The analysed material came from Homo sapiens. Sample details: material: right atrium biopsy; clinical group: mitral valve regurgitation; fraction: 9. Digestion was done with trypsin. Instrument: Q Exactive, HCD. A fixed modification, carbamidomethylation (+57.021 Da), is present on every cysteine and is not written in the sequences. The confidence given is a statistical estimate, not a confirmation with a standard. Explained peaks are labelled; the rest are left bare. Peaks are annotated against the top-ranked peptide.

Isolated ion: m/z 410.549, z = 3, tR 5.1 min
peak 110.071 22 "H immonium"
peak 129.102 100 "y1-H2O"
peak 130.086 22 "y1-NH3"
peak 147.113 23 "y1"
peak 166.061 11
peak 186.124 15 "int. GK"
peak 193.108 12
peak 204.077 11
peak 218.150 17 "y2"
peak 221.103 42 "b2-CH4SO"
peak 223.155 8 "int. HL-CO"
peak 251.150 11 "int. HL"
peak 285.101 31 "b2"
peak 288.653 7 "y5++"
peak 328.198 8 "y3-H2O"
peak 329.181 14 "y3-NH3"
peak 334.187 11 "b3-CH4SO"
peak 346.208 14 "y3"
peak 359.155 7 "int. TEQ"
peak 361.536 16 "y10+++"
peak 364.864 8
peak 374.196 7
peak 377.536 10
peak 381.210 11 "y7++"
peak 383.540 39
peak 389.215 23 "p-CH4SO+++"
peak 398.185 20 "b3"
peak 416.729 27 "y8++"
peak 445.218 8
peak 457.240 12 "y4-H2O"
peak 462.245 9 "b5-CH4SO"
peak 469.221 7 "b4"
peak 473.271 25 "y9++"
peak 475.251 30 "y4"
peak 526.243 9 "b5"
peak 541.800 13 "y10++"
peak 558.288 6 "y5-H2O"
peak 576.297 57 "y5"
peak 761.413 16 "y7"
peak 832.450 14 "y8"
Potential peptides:
1. M[+15.9949]HLAGKTEQAK, very high, 99%
Modified residues: oxidation on M1 | Elemental formula: C51H88N16O17S | Share of listed intensity explained: 86% | Protein: 28 kDa heat- and acid-stable phosphoprotein (PDAP1, Q13442) | Taxon: Homo sapiens | Measured neutral mass: 1228.625 Da | Order not shown by the fragments: none